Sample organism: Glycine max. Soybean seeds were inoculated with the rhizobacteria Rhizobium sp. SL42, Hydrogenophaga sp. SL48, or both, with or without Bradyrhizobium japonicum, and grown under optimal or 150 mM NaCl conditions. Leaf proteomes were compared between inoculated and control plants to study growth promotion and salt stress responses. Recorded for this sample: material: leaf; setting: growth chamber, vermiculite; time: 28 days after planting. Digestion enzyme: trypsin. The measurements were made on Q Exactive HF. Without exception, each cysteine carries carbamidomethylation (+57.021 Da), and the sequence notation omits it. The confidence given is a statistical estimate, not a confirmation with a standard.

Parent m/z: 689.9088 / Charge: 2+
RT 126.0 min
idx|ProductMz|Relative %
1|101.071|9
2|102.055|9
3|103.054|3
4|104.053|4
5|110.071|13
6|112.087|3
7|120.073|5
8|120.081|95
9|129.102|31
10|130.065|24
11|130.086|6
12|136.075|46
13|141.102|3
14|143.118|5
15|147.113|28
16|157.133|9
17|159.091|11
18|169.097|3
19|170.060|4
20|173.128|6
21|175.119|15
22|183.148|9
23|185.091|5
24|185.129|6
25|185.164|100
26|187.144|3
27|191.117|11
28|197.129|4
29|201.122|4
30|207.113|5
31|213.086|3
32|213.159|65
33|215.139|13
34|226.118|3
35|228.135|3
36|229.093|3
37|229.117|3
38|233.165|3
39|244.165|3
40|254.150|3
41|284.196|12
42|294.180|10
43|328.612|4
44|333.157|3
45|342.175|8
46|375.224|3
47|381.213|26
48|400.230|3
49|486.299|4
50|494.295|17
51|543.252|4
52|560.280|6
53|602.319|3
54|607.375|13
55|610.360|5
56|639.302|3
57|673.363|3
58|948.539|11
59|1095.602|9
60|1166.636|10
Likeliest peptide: VLAFNNLLISFK
Conf.: 0.99
Modifications: none; Theoretical neutral mass: 1377.8020 Da; Precursor mass error: +0.7 ppm; Matched intensity: 65%; Backbone bonds with an ion: 8 of 11; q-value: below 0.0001; Observed mass: 1377.803 Da; Stretches of unproven order: V1-L2, N5-L7
Peaks accounted for: 185.164 = a2; 120.081 = imm. F; 213.159 = b2; 129.102 = y1-H2O; 147.113 = y1; 381.213 = y3; 494.295 = y4; 607.375 = y5; 284.196 = b3; 948.539 = y8; 1166.636 = y10; 294.180 = y2; 157.133 = internal LA-CO; 1095.602 = y9; 342.175 = internal NNL; 173.128 = internal IS-CO; 185.129 = internal LA; 130.086 = y1-NH3; 201.122 = internal IS; 228.135 = internal NL; 229.093 = internal NN; 333.157 = internal AFN